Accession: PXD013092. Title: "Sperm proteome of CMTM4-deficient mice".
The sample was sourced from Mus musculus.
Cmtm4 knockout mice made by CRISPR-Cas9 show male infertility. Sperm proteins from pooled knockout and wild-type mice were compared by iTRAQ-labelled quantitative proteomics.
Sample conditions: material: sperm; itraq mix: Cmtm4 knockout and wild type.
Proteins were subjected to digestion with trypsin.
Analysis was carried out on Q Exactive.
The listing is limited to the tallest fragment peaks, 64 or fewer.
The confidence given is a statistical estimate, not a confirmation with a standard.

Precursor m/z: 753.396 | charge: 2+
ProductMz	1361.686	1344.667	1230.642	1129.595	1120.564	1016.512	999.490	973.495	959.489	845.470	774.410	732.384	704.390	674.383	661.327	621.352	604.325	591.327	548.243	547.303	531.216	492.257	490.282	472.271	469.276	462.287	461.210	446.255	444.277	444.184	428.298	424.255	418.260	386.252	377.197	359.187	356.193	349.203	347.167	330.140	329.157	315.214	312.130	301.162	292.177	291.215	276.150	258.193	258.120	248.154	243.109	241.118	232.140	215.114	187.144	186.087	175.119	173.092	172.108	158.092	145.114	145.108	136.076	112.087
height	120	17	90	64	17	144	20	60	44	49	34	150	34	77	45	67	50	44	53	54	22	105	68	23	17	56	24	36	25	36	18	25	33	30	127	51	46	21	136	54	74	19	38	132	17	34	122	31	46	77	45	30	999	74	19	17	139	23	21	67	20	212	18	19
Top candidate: (itraq4)-MTLGGQLLSNN(deam)GR
Posterior probability: 99%
Close rivals: none in contention
PTMs: an iTRAQ 4-plex tag on the N-terminus and deamidation on N11 | Elemental formula: C59[13C]3H108N19[15N]O21S | Backbone bonds with an ion: 12 of 12 | From protein: Bactericidal permeability-increasing protein (Bpi, Q67E05) | Location: 304-316 | Observed mass: 1504.777 Da
What each peak is:
| m/z | ion |
|---|---|
| 175.12 | y1 |
| 232.14 | y2 |
| 347.17 | y3 |
| 461.21 | y4 |
| 548.24 | y5 |
| 661.33 | y6 |
| 774.41 | y7 |
| 959.49 | y9 |
| 1016.51 | y10 |
| 1129.60 | y11 |
| 1230.64 | y12 |
| 276.15 | b1 |
| 377.20 | b2 |
| 490.28 | b3 |
| 547.30 | b4 |
| 604.33 | b5 |
| 732.38 | b6 |
| 845.47 | b7 |
| 158.09 | y1-NH3 |
| 215.11 | y2-NH3 |
| 329.16 | y3-H2O |
| 330.14 | y3-NH3 |
| 444.18 | y4-NH3 |
| 531.22 | y5-NH3 |
| 999.49 | y10-NH3 |
| 359.19 | b2-H2O |
| 472.27 | b3-H2O |
| 248.15 | a1 |
| 349.20 | a2 |
| 462.29 | a3 |
| 704.39 | a6 |
| 186.09 | internal-GQ |
| 243.11 | internal-GGQ |
| 356.19 | internal-LGGQ |
| 112.09 | R-NH3 immonium |
| 145.11 | whole tag |